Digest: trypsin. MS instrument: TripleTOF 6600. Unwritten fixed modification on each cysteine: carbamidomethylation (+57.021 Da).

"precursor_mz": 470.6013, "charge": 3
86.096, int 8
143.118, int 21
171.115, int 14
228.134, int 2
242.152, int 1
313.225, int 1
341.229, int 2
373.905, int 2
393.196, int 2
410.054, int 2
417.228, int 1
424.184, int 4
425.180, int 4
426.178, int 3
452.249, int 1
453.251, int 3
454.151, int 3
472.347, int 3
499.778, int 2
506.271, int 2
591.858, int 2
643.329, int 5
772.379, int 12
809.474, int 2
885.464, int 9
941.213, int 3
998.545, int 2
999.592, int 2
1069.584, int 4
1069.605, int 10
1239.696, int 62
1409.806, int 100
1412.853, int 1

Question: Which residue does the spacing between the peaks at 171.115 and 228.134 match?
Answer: They sit 57.019 apart, and that matches glycine (G) (residue mass 57.021).

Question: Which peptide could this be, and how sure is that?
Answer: GLGLALLEHLMSR (very high, 99%)

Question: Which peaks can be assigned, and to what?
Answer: immonium L/I 86.096; a2 143.118; b2 171.115; b3 228.134; int GLA 242.152; y3 393.196; y8^2 499.778; y4 506.271; y5 643.329; y6 772.379; y7 885.464; y8 998.545; b10-H2O 999.592; y9 1069.584; y11 1239.696; p 1409.806

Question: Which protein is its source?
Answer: [Ribosomal protein bS18]-alanine N-acetyltransferase (rimI, C3KBJ0), residues 81 to 93.

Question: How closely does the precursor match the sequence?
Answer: The mass error is -2.8 ppm, as the calculated m/z is 470.6026.